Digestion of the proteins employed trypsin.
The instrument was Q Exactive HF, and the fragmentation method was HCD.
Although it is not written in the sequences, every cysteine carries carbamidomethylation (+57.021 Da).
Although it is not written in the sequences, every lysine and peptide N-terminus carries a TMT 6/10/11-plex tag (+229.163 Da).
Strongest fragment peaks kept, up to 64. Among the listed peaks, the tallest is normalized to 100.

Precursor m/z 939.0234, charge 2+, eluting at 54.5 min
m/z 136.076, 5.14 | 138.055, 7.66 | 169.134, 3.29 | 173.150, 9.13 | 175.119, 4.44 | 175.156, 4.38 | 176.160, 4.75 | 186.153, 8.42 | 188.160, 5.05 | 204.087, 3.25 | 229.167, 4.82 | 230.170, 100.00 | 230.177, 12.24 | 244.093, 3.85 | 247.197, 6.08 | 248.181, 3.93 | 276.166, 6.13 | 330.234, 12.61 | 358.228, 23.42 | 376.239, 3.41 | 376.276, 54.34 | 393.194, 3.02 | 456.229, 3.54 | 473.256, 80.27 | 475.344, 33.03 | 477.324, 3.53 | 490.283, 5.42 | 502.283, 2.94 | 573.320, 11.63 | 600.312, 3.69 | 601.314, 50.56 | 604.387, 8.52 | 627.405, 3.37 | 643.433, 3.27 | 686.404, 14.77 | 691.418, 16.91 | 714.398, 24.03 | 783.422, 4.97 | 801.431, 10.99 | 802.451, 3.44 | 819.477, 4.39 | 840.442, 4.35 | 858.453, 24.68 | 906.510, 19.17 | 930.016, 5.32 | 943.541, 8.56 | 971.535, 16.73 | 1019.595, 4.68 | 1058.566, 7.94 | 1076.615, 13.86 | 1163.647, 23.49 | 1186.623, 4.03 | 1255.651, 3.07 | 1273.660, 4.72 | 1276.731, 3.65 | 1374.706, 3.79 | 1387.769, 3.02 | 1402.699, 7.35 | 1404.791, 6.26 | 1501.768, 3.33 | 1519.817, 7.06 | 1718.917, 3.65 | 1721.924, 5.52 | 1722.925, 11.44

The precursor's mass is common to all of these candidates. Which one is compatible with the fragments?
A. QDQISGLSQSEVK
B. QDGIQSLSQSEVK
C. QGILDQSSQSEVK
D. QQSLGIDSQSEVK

Final answer: A, QDQISGLSQSEVK. b and y ions matched in the spectrum: 24 for A, 18 for B, 14 for C and 16 for D.

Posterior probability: 99%
Marked peaks: 376.276 y1 | 475.344 y2 | 604.387 y3 | 691.418 y4 | 819.477 y5 | 906.510 y6 | 1019.595 y7 | 1076.615 y8 | 1163.647 y9 | 1276.731 y10 | 1404.791 y11 | 1519.817 y12 | 358.228 b1 | 473.256 b2 | 601.314 b3 | 714.398 b4 | 801.431 b5 | 858.453 b6 | 971.535 b7 | 1058.566 b8 | 1186.623 b9 | 1273.660 b10 | 1402.699 b11 | 1501.768 b12 | 802.451 y5-NH3 | 1387.769 y11-NH3 | 456.229 b2-NH3 | 783.422 b5-H2O | 840.442 b6-H2O | 1255.651 b10-H2O | 330.234 a1 | 573.320 a3 | 686.404 a4 | 943.541 a7 | 1374.706 a11 | 930.016 prec-H2O²⁺ | 244.093 int(DQ) | 230.170 intact tag